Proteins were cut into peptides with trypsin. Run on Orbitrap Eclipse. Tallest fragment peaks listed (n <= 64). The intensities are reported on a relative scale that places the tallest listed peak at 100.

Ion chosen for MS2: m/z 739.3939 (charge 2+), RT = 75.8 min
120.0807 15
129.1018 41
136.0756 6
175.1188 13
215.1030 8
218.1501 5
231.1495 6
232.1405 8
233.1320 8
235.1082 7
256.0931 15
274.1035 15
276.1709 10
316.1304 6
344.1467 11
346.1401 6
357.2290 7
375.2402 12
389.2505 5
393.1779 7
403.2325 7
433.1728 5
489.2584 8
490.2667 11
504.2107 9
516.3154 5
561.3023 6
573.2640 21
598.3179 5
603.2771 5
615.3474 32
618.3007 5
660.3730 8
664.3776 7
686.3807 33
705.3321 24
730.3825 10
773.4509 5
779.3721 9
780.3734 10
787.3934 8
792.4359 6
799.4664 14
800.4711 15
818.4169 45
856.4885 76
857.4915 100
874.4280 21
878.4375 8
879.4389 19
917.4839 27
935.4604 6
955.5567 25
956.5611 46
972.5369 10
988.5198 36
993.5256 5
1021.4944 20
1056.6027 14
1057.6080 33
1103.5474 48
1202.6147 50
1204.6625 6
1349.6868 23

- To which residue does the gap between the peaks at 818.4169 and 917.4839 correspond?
  The gap amounts to 99.0670; the matching residue is valine (V) at residue mass 99.0684.

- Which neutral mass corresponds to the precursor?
  Take the m/z, subtract 1.00728, multiply what remains by 2, and you get 1476.773 Da.

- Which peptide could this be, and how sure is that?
  - KFVDAVLSEWQR: 99%

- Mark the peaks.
  imm(F) 120.0807
y1 175.1188
b2 276.1709
b3-H2O 357.2290
b3 375.2402
y3 489.2584
b4 490.2667
b5 561.3023
y4 618.3007
b6 660.3730
y5 705.3321
precursor-H2O++ 730.3825
b7 773.4509
y6 818.4169
y7 917.4839
y8 988.5198
y9 1103.5474
y10 1202.6147
y11 1349.6868

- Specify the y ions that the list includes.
  y1, y3, y4, y5, y6, y7, y8, y9, y10 and y11.

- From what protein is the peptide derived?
  Protein RETICULATA-RELATED 1, chloroplastic (KIW84_056920, A0A9D5ALS9, Pisum sativum), residues 176 to 187.